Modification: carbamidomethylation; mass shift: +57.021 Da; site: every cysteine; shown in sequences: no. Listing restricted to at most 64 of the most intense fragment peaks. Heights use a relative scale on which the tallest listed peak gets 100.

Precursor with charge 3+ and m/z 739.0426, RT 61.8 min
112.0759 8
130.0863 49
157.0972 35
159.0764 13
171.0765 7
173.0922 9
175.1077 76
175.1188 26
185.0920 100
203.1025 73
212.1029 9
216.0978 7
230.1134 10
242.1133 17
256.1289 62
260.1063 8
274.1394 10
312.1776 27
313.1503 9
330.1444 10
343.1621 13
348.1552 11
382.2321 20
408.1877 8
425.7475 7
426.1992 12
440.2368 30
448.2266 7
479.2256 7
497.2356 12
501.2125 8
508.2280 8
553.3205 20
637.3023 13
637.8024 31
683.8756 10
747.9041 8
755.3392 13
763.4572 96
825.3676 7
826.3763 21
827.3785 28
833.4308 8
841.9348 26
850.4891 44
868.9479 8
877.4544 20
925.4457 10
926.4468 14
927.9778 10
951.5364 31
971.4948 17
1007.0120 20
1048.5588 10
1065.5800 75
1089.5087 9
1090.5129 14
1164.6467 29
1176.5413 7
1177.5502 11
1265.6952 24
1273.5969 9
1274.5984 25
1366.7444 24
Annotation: b2-H2O+ = 185.0920; y6+ = 763.4572; a2+ = 175.1077; y9+ = 1065.5800; b2+ = 203.1025; b3-H2O+ = 256.1289; y7+ = 850.4891; y8+ = 951.5364; y3+ = 440.2368; y10+ = 1164.6467; y2+ = 312.1776; y1+ = 175.1188; y15++ = 841.9348; y11+ = 1265.6952; y12+ = 1366.7444; y16++ = 877.4544; y19++ = 1007.0120; y6++ = 382.2321; y4+ = 553.3205; y18++ = 971.4948; internal AS = 159.0764; b4-H2O+ = 343.1621; y12++ = 683.8756; y9-NH3+ = 1048.5588; y17++ = 927.9778; b3+ = 274.1394; internal QT = 230.1134; internal QT-H2O = 212.1029; internal TA = 173.0922; y13++ = 747.9041; y16-NH3++ = 868.9479; internal MQ = 260.1063; y7++ = 425.7475; internal NT = 216.0978
Top hit: TTASTAGMQTTVNTSPLLQHR (99%)
Monoisotopic mass: 2214.1063 Da
Bond coverage: 17 of 20
Protein: Diphosphomevalonate decarboxylase (A0A0F7SN57)
Protein positions: 205-225
Observed mass: 2214.106 Da
Order not shown by the fragments: G7-M8, P16-L17

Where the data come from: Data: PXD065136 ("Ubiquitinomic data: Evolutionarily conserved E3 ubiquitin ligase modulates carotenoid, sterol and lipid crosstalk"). The sample derives from Phaffia rhodozyma. Recorded for this sample: strain: CBS 6938; material: cells; time: 12 h culture; extract: K-ε-GG ubiquitin remnant peptide enrichment. The peptides result from digestion with trypsin. Acquisition details: instrument Q Exactive HF-X, fragmentation HCD.